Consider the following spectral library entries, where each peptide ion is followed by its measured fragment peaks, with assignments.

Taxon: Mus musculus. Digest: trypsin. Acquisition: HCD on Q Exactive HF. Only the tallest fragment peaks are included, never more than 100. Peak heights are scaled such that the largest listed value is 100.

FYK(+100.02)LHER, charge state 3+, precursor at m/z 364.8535
Ion at 101.02, int. 1.4
Ion at 103.05, int. 5.5
Ion at 110.07, int. 7.0 [imm H]
Ion at 119.05, int. 1.4
Ion at 120.08, int. 100.0 [imm F]
Ion at 129.10, int. 7.7
Ion at 130.09, int. 1.6
Ion at 136.08, int. 37.5 [imm Y]
Ion at 140.14, int. 2.9
Ion at 147.11, int. 1.8
Ion at 158.09, int. 1.4 [y1-NH3]
Ion at 175.12, int. 13.2 [y1]
Ion at 176.11, int. 1.2
Ion at 181.10, int. 1.4
Ion at 183.11, int. 2.6
Ion at 184.10, int. 17.4
Ion at 217.82, int. 2.0
Ion at 217.84, int. 2.1
Ion at 221.11, int. 3.0 [y3++]
Ion at 247.14, int. 1.3
Ion at 251.15, int. 3.4 [int LH]
Ion at 277.66, int. 1.9 [y4++]
Ion at 280.06, int. 1.3
Ion at 283.14, int. 3.6 [a2]
Ion at 296.20, int. 1.0
Ion at 298.07, int. 1.4
Ion at 304.16, int. 6.7 [y2]
Ion at 314.21, int. 3.4
Ion at 329.15, int. 1.2
Ion at 333.19, int. 1.2
Ion at 341.70, int. 2.1
Ion at 346.23, int. 2.6
Ion at 382.71, int. 4.2 [y5-H2O++]
Ion at 391.71, int. 4.7 [y5++]
Ion at 392.17, int. 2.8
Ion at 423.24, int. 2.2
Ion at 424.20, int. 1.8 [y3-NH3]
Ion at 441.22, int. 16.2 [y3]
Ion at 464.24, int. 1.1 [y6-H2O++]
Ion at 473.24, int. 3.4 [y6++]
Ion at 504.24, int. 1.0
Ion at 516.32, int. 1.3
Ion at 537.28, int. 1.7 [y4-NH3]
Ion at 554.30, int. 21.4 [y4]
Ion at 682.40, int. 1.2
Ion at 782.41, int. 2.7 [y5]
Estimated probability: 99%